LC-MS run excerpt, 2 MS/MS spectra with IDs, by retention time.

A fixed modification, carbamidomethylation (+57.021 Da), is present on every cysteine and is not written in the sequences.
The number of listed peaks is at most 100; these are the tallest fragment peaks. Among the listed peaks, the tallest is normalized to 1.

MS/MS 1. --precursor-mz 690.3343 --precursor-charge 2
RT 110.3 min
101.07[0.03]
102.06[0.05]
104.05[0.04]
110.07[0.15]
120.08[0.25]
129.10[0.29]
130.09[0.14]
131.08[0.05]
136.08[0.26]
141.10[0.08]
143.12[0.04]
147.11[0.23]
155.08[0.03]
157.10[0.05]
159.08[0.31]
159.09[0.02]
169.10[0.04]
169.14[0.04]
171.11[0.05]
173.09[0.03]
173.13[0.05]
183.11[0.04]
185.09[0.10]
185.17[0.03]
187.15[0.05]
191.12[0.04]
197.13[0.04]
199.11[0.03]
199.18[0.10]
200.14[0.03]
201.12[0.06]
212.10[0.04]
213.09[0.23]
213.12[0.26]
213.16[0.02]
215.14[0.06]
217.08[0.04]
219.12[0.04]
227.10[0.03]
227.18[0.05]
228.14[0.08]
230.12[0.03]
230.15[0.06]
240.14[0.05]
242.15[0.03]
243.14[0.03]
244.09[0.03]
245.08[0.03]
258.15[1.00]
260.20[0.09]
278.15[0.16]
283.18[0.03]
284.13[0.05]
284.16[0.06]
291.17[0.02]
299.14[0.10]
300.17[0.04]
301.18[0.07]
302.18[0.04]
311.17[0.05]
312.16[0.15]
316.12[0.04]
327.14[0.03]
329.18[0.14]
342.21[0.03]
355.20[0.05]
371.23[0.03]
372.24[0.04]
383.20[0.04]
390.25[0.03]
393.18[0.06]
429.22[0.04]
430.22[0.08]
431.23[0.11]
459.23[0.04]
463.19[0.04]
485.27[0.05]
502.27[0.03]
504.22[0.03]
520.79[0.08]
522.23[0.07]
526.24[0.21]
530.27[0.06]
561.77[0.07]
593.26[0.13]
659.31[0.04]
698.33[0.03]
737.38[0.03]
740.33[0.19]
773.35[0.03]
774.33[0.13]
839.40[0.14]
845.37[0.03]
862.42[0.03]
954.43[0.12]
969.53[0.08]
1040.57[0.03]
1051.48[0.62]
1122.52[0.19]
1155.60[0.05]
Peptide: TGVAPDVFAEN[Deamidated]MK (0.99)
Theoretical neutral mass: 1378.6439 Da
Ion assignments: 102.06 (imm. E), 104.05 (imm. M), 120.08 (imm. F), 129.10 (y1-H2O), 130.09 (y1-NH3), 131.08 (a2), 141.10 (internal-AP-CO), 143.12 (internal-VA-CO), 147.11 (y1), 157.10 (internal-GV), 159.08 (b2), 169.10 (internal-AP), 171.11 (internal-VA), 185.09 (internal-PD-CO), 191.12 (internal-FA-CO), 213.09 (internal-PD), 217.08 (internal-EN[Deamidated]-CO), 219.12 (internal-FA), 228.14 (internal-GVA), 230.15 (a3), 240.14 (b3-H2O), 245.08 (internal-EN[Deamidated]), 258.15 (b3), 278.15 (y2), 284.13 (internal-APD), 311.17 (b4-H2O), 312.16 (internal-PDV), 316.12 (internal-AEN[Deamidated]), 329.18 (b4), 383.20 (internal-VAPD), 393.18 (y3), 463.19 (internal-FAEN[Deamidated]), 504.22 (y4-H2O), 522.23 (y4), 526.24 (y9++), 530.27 (internal-PDVFA), 561.77 (y10++), 593.26 (y5), 659.31 (internal-PDVFAE), 740.33 (y6), 839.40 (y7), 954.43 (y8), 1051.48 (y9), 1122.52 (y10)

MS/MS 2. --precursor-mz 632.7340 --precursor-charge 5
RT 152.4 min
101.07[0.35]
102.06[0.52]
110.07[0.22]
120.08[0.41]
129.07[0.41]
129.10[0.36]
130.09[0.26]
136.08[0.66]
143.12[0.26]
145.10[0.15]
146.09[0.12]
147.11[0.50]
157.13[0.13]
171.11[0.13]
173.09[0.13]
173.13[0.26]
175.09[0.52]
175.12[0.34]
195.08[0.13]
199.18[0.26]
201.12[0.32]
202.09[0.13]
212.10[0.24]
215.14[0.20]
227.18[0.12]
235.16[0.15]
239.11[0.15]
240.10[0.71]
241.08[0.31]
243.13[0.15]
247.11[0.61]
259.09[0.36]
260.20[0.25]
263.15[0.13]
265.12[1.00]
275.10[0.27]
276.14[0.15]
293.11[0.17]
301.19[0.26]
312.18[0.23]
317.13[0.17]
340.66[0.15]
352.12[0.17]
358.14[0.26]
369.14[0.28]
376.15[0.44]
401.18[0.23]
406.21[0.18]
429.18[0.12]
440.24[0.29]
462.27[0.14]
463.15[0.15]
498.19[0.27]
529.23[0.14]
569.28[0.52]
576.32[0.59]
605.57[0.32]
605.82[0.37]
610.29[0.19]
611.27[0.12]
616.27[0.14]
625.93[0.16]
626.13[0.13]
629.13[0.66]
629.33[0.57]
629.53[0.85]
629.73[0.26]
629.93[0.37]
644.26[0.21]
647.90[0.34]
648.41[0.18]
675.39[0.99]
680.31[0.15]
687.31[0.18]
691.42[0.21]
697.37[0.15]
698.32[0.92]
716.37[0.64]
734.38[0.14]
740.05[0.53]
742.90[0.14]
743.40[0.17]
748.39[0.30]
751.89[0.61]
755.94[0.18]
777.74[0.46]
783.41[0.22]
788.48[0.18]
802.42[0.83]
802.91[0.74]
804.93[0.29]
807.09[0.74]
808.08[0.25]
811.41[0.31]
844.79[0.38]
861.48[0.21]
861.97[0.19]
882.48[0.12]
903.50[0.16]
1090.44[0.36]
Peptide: QQEELLAEENQRLREQLQLLEEQHR (0.90)
Theoretical neutral mass: 3158.6069 Da
Ion assignments: 101.07 (a1), 102.06 (imm. E), 110.07 (imm. H), 175.12 (y1), 239.11 (b2-H2O), 240.10 (b2-NH3), 276.14 (y4-H2O++), 312.18 (y2), 340.66 (y5-H2O++), 369.14 (b3-NH3), 406.21 (y6++), 440.24 (y3), 498.19 (b4-NH3), 569.28 (y4), 610.29 (b5-H2O), 611.27 (b5-NH3), 629.13 (precursor-H2O^5), 629.33 (precursor-NH3^5), 629.53 (precursor-NH3^5 iso1), 629.73 (precursor-NH3^5 iso2), 629.93 (precursor-NH3^5 iso3), 680.31 (y5-H2O), 698.32 (y5), 783.41 (y18+++), 807.09 (y19+++), 811.41 (y6), 844.79 (y20+++), 882.48 (y21+++)

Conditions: This one is from Homo sapiens. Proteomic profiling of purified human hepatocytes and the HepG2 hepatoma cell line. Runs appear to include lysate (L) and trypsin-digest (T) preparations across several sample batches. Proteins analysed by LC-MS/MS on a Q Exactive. Experimental condition: method: Q Exactive, LC-MS/MS. The digesting enzyme was trypsin. Dissociation method: HCD.